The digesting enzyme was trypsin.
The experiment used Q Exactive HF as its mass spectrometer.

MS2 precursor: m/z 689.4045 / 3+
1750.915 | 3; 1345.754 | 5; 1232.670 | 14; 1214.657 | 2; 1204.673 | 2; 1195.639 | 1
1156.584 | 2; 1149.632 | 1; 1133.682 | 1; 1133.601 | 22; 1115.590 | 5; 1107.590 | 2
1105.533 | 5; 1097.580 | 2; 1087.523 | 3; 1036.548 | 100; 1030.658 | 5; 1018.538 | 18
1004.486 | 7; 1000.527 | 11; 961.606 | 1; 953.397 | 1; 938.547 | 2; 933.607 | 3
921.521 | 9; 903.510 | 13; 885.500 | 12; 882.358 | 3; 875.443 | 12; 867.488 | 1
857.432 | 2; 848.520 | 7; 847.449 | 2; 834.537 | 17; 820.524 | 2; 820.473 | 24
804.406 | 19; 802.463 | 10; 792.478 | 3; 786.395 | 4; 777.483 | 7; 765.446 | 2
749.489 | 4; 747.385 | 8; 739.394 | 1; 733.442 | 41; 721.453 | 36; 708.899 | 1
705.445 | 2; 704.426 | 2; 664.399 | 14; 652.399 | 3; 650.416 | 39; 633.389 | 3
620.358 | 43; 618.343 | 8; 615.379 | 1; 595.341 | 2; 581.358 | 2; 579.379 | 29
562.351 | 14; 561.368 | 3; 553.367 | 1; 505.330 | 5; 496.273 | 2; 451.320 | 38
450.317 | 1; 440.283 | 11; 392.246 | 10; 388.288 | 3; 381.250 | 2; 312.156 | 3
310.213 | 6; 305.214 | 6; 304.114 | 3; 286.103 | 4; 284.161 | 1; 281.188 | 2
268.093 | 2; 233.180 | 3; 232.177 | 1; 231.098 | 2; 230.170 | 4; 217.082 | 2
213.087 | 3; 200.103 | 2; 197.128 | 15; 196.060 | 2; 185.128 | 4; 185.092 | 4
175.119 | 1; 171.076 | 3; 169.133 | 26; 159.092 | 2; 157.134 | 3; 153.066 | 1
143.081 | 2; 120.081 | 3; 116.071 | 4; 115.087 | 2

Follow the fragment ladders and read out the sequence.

Precursor m/z 689.4045, charge 3+, neutral mass 2065.192 Da.

y ions, from the C-terminus, starting at water plus a proton (19.018):
y1 451.320: +432.302 = K(+304.21)
y2 579.379: +128.059 = Q
y3 650.416: +71.037 = A
y4 721.453: +71.037 = A
y5 834.537: +113.084 = L/I
y6 933.607: +99.070 = V
y7 1030.658: +97.051 = P
Subtract the last y ion from the whole peptide (MH+): 1035.54 = an unread stretch

b series, reading in from the N-terminus, initial value a proton (1.007):
b1 392.246: +391.239 = S with the terminal +304.21
b2 505.330: +113.084 = L/I
b3 620.358: +115.028 = D
b4 733.442: +113.084 = L/I
b5 820.473: +87.031 = S
b6 921.521: +101.048 = T
b7 1036.548: +115.027 = D
b8 1133.601: +97.053 = P
b9 1232.670: +99.069 = V
b10 1345.754: +113.084 = L/I

Peptide matched to the spectrum: (tmtpro)-SLDLSTDPVLAAQK(tmtpro), computed mass 2065.192 Da. The mass differences alone cannot distinguish L from I.

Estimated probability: 0.99
Marked peaks: [(451.320, "y(1)"), (579.379, "y(2)"), (650.416, "y(3)"), (721.453, "y(4)"), (834.537, "y(5)"), (933.607, "y(6)"), (1030.658, "y(7)"), (392.246, "b(1)"), (505.330, "b(2)"), (620.358, "b(3)"), (733.442, "b(4)"), (820.473, "b(5)"), (921.521, "b(6)"), (1036.548, "b(7)"), (1133.601, "b(8)"), (1232.670, "b(9)"), (1345.754, "b(10)"), (561.368, "y(2)-H2O"), (562.351, "y(2)-NH3"), (633.389, "y(3)-NH3"), (704.426, "y(4)-NH3"), (802.463, "b(5)-H2O"), (903.510, "b(6)-H2O"), (1018.538, "b(7)-H2O"), (1115.590, "b(8)-H2O"), (1214.657, "b(9)-H2O"), (705.445, "a(4)"), (792.478, "a(5)"), (1204.673, "a(9)"), (115.087, "int. AA-CO"), (143.081, "int. AA"), (157.134, "int. LA-CO"), (169.133, "int. PV-CO"), (185.092, "int. DP-CO"), (185.128, "int. LA"), (197.128, "int. PV"), (200.103, "int. AQ"), (213.087, "int. DP"), (217.082, "int. TD"), (286.103, "int. STD-H2O"), (304.114, "int. STD"), (310.213, "int. PVL"), (312.156, "int. DPV"), (381.250, "int. PVLA"), (305.214, "tag ion")]